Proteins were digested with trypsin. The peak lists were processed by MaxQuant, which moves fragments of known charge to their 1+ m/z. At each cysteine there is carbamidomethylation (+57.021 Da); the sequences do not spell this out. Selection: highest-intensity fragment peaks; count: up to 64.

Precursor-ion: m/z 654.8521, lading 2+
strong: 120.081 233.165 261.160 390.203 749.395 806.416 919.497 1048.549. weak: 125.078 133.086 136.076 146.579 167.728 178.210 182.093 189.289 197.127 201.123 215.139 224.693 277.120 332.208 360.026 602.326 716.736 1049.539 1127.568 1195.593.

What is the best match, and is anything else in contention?
LFELGFGEQLR - very high, 99%

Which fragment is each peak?
602.33: y5
749.40: y6
806.42: y7
919.50: y8
1048.55: y9
261.16: b2
390.20: b3
233.17: a2
277.12: int(FE)
120.08: immonium F

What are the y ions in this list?
y5, y6, y7, y8 and y9.